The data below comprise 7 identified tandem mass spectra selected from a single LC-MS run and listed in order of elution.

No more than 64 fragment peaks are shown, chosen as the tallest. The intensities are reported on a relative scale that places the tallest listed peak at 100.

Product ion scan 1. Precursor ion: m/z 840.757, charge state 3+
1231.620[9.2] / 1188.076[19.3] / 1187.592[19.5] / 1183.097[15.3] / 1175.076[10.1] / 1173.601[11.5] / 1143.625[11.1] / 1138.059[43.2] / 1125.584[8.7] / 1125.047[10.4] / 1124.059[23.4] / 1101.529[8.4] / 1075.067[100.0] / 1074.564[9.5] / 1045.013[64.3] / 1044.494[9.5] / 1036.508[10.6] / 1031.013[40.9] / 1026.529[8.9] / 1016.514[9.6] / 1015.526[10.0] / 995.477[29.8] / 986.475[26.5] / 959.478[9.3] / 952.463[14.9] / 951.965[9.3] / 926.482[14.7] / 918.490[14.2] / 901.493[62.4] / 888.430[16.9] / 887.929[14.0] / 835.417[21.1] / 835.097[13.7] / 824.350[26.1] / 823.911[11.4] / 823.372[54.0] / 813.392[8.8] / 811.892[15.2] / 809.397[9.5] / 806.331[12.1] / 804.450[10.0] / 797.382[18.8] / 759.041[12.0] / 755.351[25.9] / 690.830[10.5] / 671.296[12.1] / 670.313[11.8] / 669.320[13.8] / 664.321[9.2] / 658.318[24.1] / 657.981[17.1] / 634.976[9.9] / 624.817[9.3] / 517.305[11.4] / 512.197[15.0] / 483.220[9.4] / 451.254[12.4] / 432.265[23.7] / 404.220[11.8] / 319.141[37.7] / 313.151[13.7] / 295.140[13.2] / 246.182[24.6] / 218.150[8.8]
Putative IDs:
1) RELESFRHYEQAVEQSVWVK (90%)
Molecular formula: C113H170N32O34; Species: Mus musculus
Fragment annotation: 1045.013 = b_17(2+); 1138.059 = b_18(2+); 995.477 = b_16(2+); 986.475 = b_16-H2O(2+); 246.182 = y_2; 432.265 = y_3; 1187.592 = b_19(2+); 888.430 = b_14(2+) isotope; 952.463 = b_15(2+) isotope; 918.490 = b_7; 887.929 = b_14(2+); 835.097 = precursor-NH3(3+); 1173.601 = y_19-H2O(2+); 1036.508 = b_17-NH3(2+); 951.965 = b_15(2+)

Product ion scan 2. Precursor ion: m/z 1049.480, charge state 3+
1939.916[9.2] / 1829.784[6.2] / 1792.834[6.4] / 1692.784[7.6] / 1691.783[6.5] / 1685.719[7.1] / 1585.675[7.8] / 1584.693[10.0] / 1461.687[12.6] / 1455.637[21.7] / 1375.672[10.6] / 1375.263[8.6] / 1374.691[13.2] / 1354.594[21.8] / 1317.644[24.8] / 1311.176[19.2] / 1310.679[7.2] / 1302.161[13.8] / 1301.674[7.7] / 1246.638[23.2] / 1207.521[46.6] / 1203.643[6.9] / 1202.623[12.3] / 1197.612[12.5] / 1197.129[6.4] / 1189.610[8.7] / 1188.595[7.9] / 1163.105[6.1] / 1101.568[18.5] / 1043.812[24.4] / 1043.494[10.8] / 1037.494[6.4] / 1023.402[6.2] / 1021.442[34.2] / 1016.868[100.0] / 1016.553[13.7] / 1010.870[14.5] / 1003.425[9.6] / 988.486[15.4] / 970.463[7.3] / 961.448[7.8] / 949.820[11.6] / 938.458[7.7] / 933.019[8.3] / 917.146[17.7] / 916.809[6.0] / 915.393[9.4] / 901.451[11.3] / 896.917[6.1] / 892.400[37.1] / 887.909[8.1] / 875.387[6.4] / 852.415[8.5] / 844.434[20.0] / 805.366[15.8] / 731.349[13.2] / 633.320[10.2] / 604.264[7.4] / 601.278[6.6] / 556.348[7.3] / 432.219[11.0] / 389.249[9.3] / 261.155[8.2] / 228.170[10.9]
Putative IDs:
1) TSSRPAMIGSLTDGSTETFWESGDEDKNK (99%)
Molecular formula: C131H204N36O52S; Species: Mus musculus
Fragment annotation: 1207.521 = y_10; 892.400 = y_8; 1021.442 = y_9; 1317.644 = b_13; 1043.812 = precursor-NH3(3+); 1354.594 = y_11; 1455.637 = y_12; 844.434 = b_8; 1101.568 = b_11; 805.366 = y_7; 988.486 = b_10; 731.349 = b_7; 1461.687 = b_15; 1202.623 = b_12; 901.451 = b_9; 432.219 = b_4; 633.320 = y_5; 1584.693 = y_13; 1003.425 = y_9-H2O; 915.393 = y_16(2+); 389.249 = y_3; 1939.916 = b_19; 261.155 = y_2; 887.909 = b_18-H2O(2+); 961.448 = b_19-H2O(2+); 1692.784 = b_17 isotope; 604.264 = y_10(2+); 970.463 = b_19(2+); 1685.719 = y_14; 1691.783 = b_17; 1792.834 = b_18; 1829.784 = y_16; 896.917 = b_18(2+)

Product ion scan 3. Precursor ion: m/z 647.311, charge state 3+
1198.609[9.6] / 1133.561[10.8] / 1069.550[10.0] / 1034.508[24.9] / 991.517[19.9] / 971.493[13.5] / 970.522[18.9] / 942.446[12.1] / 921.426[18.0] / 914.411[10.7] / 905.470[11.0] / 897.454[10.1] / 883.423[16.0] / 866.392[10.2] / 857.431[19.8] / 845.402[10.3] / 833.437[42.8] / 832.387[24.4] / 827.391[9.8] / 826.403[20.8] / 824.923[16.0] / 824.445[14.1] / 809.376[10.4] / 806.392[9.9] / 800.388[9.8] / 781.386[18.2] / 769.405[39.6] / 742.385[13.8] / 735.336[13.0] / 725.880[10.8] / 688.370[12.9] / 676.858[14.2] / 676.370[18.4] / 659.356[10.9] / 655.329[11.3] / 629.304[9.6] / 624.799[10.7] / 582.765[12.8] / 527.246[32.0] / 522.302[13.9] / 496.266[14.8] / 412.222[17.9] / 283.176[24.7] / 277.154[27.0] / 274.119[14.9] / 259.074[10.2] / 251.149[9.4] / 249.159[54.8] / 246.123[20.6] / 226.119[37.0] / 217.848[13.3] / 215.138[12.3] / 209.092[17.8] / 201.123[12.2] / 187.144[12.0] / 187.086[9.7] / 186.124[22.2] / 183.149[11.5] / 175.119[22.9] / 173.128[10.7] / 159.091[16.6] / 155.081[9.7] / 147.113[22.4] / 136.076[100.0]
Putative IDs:
1) LYASDQEVLDM[Oxidation]HSFLR (99%)
Molecular formula: C85H130N22O28S; Species: Mus musculus
Fragment annotation: 136.076 = imm(Y); 249.159 = a_2; 277.154 = b_2; 1034.508 = y_8; 832.387 = y_14(2+); 175.119 = y_1; 921.426 = y_7; 883.423 = b_15(2+); 522.302 = y_4; 659.356 = y_5; 1133.561 = y_9; 806.392 = y_6; 800.388 = y_14-CH4SO(2+)

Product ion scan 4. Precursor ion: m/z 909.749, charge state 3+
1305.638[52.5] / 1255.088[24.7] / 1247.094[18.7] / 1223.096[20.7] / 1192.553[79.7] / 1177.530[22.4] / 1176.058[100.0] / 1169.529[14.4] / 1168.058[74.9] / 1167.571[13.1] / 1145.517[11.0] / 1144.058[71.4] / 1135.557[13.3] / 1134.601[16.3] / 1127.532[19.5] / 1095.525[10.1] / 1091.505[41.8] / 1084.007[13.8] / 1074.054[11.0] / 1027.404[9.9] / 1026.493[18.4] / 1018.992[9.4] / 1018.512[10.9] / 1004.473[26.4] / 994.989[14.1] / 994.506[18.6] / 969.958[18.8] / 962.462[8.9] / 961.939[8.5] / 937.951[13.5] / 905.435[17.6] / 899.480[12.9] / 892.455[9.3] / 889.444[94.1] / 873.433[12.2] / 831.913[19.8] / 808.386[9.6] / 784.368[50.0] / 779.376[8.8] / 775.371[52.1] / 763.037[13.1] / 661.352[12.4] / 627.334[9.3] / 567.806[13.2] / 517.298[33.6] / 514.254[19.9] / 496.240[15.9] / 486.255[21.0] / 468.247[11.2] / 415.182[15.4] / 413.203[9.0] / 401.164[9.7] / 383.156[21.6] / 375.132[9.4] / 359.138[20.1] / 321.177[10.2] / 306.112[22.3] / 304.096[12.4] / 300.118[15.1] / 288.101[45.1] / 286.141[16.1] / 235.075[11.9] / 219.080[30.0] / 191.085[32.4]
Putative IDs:
1) SMSAPSDLEM[Oxidation]IGNEDLEFTRANQR (90%)
Molecular formula: C111H179N33O43S2; Species: Mus musculus
Fragment annotation: 1176.058 = y_20(2+); 1144.058 = y_20-CH4SO(2+); 775.371 = y_13(2+); 288.101 = b_3-H2O; 191.085 = a_2; 219.080 = b_2; 1255.088 = y_22(2+); 306.112 = b_3; 359.138 = b_4-H2O; 831.913 = y_14(2+); 1127.532 = y_19(2+); 969.958 = y_16(2+); 1026.493 = y_17(2+); 905.435 = y_15(2+); 1134.601 = y_9; 300.118 = internal-PSD; 1084.007 = y_18(2+); 937.951 = y_16-CH4SO(2+); 567.806 = y_9(2+); 873.433 = y_15-CH4SO(2+); 1095.525 = y_19-CH4SO(2+); 627.334 = y_5-NH3; 413.203 = internal-PSDL
Looks chimeric with: EVDGLLTSDPMGSPVSSK (2+), giving 321.177 = y_3; 401.164 = b_4; 514.254 = b_5; 517.298 = y_5; 661.352 = y_7; 889.444 = y_9; 1004.473 = y_10; 1091.505 = y_11; 1192.553 = y_12; 1305.638 = y_13

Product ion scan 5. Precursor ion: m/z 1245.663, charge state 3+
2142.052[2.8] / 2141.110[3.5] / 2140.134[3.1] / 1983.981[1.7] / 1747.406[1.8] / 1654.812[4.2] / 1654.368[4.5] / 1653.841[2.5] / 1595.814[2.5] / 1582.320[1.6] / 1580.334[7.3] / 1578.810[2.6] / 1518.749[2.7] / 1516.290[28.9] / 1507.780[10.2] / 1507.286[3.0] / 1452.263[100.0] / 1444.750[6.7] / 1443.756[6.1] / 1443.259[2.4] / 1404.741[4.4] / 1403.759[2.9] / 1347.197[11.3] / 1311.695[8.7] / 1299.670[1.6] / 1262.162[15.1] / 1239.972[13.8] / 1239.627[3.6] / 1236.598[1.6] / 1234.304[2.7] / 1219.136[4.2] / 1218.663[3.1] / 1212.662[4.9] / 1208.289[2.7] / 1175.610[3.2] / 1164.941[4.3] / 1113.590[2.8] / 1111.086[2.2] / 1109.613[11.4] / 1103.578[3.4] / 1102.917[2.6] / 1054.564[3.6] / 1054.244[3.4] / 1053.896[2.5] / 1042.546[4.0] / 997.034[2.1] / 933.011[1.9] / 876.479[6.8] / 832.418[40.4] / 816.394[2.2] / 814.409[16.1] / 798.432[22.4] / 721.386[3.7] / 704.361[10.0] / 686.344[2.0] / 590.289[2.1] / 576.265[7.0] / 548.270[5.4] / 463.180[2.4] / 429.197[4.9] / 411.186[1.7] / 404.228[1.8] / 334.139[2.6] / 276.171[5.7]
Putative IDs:
1) LEGEFKQPIAVSSMPQQIGVPTSSLTQVVHSAGRR (90%)
Molecular formula: C162H268N48O51S; Species: Mus musculus
Fragment annotation: 1452.263 = y_28(2+); 832.418 = b_7; 1516.290 = y_29(2+); 798.432 = y_15(2+); 814.409 = b_7-H2O; 1262.162 = y_24(2+); 1239.972 = precursor-NH3(3+); 1109.613 = y_21(2+); 1347.197 = y_26(2+); 1507.780 = y_29-NH3(2+); 704.361 = b_6; 1311.695 = y_25(2+); 1580.334 = y_30(2+); 576.265 = b_5; 876.479 = y_17(2+); 1443.756 = y_28-NH3(2+); 276.171 = internal-FK; 548.270 = a_5; 429.197 = b_4; 1212.662 = b_11; 1164.941 = y_33(3+); 1042.546 = b_9; 2140.134 = b_20; 1218.663 = y_23(2+); 1507.286 = y_29-H2O(2+); 1403.759 = y_27(2+); 1113.590 = b_10; 334.139 = internal-GEF; 1578.810 = y_15-NH3; 1443.259 = y_28-H2O(2+); 463.180 = internal-EGEF; 997.034 = y_19(2+); 686.344 = b_6-H2O; 933.011 = y_18(2+); 404.228 = internal-FKQ; 411.186 = b_4-H2O; 1299.670 = b_12

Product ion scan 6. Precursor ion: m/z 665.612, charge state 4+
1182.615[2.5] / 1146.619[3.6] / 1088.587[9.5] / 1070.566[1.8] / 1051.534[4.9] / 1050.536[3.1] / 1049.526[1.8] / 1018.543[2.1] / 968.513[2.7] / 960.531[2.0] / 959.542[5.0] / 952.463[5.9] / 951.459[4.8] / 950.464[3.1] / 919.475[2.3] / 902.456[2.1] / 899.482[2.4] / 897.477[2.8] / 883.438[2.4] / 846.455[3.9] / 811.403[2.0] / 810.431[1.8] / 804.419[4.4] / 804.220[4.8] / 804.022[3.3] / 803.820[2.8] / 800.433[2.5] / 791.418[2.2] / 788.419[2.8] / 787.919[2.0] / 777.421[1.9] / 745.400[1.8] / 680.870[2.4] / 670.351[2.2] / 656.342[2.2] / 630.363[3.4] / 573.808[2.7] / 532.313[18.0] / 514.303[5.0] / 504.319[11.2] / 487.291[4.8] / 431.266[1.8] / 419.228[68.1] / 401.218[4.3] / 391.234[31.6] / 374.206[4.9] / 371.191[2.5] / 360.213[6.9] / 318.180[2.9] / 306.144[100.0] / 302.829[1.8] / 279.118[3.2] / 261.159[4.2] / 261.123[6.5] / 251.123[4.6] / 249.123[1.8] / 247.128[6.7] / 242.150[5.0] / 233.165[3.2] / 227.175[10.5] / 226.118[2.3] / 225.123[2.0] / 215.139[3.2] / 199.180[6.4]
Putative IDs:
1) ETVATRVTGAVDVTLGAVQNSVDKTK (90%)
Molecular formula: C112H195N33O41; Species: Mus musculus
Fragment annotation: 1146.619 = y_11; 897.477 = b_9-H2O; 788.419 = y_15(2+) isotope; 573.808 = y_11(2+); 968.513 = b_10-H2O; 1182.615 = b_12-H2O; 680.870 = y_13(2+); 919.475 = y_8; 791.418 = y_7; 902.456 = y_8-NH3; 1018.543 = y_9; 787.919 = y_15(2+); 777.421 = y_23(3+); 810.431 = y_24(3+); 1070.566 = y_21-H2O(2+)

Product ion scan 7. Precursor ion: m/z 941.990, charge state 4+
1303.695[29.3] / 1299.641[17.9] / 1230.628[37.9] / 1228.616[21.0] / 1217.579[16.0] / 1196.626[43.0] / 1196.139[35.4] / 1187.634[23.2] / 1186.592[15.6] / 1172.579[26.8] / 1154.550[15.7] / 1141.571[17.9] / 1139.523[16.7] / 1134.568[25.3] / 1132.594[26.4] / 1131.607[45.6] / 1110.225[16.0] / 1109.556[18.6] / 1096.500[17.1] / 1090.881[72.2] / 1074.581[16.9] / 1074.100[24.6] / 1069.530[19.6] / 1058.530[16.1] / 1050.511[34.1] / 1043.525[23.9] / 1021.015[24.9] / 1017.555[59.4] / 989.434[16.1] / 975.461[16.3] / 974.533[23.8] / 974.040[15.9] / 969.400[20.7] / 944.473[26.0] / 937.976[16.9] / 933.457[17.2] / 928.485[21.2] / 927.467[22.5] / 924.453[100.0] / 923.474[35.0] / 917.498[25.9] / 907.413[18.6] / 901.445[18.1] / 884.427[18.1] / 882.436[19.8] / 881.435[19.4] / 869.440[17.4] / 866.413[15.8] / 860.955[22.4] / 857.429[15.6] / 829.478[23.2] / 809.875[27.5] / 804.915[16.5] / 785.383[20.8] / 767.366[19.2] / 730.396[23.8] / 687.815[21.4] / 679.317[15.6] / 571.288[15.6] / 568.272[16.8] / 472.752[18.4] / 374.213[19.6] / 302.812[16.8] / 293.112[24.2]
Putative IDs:
1) HIQHTLVDSQSQEDISLLLQLVQNRDFQNAFK (90%)
Molecular formula: C165H262N48O53; Species: Mus musculus
Fragment annotation: 1017.555 = y_17(2+); 1131.607 = y_19(2+); 1196.139 = y_20(2+); 1303.695 = y_22(2+); 809.875 = b_14(2+); 917.498 = y_15(2+); 1134.568 = b_20-H2O(2+); 1074.100 = y_18(2+); 730.396 = b_6; 974.533 = y_16(2+) isotope; 829.478 = b_7; 1187.634 = y_20-NH3(2+); 927.467 = b_8-NH3; 860.955 = y_14(2+); 1228.616 = b_11-H2O; 472.752 = b_8(2+); 1141.571 = b_10-H2O; 974.040 = y_16(2+); 866.413 = b_15(2+); 571.288 = b_10-H2O(2+); 679.317 = b_12-NH3(2+)

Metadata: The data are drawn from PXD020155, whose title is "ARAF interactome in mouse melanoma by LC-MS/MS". The specimen is from Mus musculus. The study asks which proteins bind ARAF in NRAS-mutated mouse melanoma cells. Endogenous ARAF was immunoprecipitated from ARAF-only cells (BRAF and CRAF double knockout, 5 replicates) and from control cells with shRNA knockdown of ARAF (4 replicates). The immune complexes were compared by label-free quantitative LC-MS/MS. Sample conditions: strain: NRAS-mutated mouse melanoma cells; material: cultured melanoma cells; medium: HAM F-12 with 10% fetal bovine serum; extract: anti-ARAF immunoprecipitation, on-bead tryptic digest. Digestion was done with trypsin. MS2 spectra: HCD, acquired on Q Exactive HF-X.